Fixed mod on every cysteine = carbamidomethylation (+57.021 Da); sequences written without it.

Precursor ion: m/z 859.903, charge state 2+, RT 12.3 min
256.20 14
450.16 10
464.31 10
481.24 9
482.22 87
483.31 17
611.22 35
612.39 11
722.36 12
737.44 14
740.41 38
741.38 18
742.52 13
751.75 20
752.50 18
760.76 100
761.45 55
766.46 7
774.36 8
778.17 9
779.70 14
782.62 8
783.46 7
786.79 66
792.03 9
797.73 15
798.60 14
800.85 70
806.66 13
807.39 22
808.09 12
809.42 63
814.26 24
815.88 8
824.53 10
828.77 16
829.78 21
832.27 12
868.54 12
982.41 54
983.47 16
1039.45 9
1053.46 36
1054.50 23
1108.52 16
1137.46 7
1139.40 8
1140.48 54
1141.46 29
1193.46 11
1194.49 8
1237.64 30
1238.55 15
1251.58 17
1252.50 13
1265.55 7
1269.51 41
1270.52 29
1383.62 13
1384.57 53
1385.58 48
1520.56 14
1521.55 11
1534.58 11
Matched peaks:
- 256.20: y2
- 482.22: y4
- 611.22: y5
- 740.41: y6
- 982.41: y8
- 1053.46: y9
- 1140.48: y10
- 1269.51: y11
- 1384.57: y12
- 1520.56: y13
- 760.76: y13++
- 809.42: y14++
- 450.16: b4
- 737.44: b7
- 1108.52: b10
- 1237.64: b11
- 1534.58: b14
- 464.31: y4-H2O
- 722.36: y6-H2O
- 1251.58: y11-H2O
- 483.31: y4 isotope
- 612.39: y5 isotope
- 741.38: y6 isotope
- 983.47: y8 isotope
- 1054.50: y9 isotope
- 1141.46: y10 isotope
- 1238.55: b11 isotope
- 1270.52: y11 isotope
- 1385.58: y12 isotope
- 1521.55: y13 isotope
Proposed peptide: TPK(+8)DESANQEEPEAR(+10)
Reliability: 99%
Other contenders: none found
Mods: a heavy SILAC label on K3 and a heavy SILAC label on R15
Formula: C56[13C]12H109N15[15N]6O30
Share of listed intensity explained: 62%
Bonds covered: 12 of 14
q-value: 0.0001
Protein match: Vasodilator-stimulated phosphoprotein (VASP, P50552)
Location: 284-298
Species: Homo sapiens
Measured neutral mass: 1717.791 Da
Order taken from the database: N8-Q9, P12-E13

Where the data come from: Source organism: Homo sapiens. Sample details: strain: RPE-1; material: cell lysate; extract: GFP nanotrap immunoprecipitation; silac channels: GFP (light), GFP-SNX3 (medium), GFP-SNX12 (heavy). Proteins were subjected to digestion with trypsin. The spectra come from LTQ Orbitrap Velos, and fragmentation was by CID. Fragments were measured at unit resolution, so match them within 0.5 m/z.